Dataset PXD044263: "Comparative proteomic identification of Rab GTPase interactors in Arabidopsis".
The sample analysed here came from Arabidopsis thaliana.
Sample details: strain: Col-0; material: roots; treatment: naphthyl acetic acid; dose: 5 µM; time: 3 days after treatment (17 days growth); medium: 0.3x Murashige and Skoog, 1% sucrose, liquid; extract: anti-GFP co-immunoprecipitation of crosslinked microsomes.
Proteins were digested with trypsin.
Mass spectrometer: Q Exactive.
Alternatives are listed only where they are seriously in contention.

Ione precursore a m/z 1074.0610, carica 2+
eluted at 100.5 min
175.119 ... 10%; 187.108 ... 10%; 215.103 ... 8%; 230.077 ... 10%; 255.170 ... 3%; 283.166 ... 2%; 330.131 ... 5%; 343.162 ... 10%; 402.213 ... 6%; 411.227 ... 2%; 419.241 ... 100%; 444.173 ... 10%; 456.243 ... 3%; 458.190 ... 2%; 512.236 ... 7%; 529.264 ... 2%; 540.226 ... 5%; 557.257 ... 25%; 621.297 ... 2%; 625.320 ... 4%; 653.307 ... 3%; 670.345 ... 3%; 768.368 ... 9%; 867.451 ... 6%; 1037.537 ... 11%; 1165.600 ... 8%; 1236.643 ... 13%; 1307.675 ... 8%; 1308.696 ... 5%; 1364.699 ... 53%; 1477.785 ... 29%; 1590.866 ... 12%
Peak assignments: y1 = 175.119; a2 = 187.108; b2 = 215.103; int DN = 230.077; b3 = 330.131; int DNL = 343.162; y3-NH3 = 402.213; y3 = 419.241; b4 = 444.173; int DNLL = 456.243; a5 = 529.264; b5-NH3 = 540.226; b5 = 557.257; y5 = 621.297; b6 = 670.345; y6 = 768.368; y9 = 1037.537; y10 = 1165.600; y11 = 1236.643; y12 = 1307.675; y13 = 1364.699; y14 = 1477.785; y15 = 1590.866
First choice: DVDNLLLGAAQGLVFSDPFR, probability 0.99
Chemical formula: C97H151N25O30; Monoisotopic mass: 2146.1059 Da; Error: +0.7 ppm; Bond coverage: 14 of 19; Order taken from the database: D1-V2, G12-V14, S16-D17, P18-F19